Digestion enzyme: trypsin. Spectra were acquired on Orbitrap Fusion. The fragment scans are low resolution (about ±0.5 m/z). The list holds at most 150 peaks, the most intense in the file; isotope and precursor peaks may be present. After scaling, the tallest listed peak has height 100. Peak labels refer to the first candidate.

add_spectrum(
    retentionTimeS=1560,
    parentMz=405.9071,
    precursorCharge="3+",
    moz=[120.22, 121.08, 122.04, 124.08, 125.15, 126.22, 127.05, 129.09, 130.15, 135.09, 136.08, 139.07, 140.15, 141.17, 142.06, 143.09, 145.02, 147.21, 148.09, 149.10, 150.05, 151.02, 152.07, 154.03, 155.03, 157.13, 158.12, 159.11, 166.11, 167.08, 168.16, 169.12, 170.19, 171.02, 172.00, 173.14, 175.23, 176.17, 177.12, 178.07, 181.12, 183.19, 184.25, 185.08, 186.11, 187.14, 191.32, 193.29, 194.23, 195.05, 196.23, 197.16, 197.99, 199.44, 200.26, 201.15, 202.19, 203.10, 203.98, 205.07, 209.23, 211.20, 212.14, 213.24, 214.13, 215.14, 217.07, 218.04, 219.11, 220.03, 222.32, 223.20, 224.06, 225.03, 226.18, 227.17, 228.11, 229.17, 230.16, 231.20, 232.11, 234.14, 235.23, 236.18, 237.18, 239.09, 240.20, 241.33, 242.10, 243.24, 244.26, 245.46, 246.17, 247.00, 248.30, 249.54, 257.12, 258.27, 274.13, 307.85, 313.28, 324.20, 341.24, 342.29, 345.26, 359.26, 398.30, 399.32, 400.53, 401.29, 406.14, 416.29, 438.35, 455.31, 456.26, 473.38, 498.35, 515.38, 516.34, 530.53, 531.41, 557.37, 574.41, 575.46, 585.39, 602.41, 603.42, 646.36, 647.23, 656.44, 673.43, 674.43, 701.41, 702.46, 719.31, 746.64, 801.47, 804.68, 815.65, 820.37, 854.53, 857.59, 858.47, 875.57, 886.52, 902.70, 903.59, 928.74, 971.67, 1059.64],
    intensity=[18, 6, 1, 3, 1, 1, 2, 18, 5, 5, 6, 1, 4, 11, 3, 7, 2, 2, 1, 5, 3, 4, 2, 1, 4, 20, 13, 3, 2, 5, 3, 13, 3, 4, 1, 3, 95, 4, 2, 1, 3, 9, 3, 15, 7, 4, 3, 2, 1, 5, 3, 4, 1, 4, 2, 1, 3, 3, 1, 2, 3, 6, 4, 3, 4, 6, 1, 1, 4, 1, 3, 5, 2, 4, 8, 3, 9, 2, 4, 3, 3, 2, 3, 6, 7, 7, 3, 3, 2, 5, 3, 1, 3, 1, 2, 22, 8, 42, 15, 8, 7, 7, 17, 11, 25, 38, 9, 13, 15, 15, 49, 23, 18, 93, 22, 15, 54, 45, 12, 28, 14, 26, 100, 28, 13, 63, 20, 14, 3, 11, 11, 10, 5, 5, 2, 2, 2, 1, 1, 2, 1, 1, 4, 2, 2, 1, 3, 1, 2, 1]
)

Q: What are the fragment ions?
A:
175.23  y1
515.38  y4
258.27  y4^2+
307.85  y5^2+
875.57  y8
438.35  y8^2+
530.53  y10^2+
341.24  b3
398.30  b4
455.31  b5
602.41  b6
701.41  b7
157.13  y1-H2O
498.35  y4-NH3
211.20  b2-NH3
585.39  b6-NH3
129.09  a1
228.11  b2 or b5^2+
120.22  imm F
456.26  b5 isotope
516.34  y4 isotope
603.42  b6 isotope

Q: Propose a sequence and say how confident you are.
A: RALGGFVPSRR
ID confidence: almost certain
Runners-up: none

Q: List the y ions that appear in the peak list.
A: y1, y4, y5, y8 and y10.

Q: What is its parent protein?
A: Pyruvate dehydrogenase E1 component (aceE, A0R0B0), residues 490 to 500.

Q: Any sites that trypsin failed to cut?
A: The sequence shows 2: after R1 and R10.

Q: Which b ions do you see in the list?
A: b3, b4, b5, b6 and b7.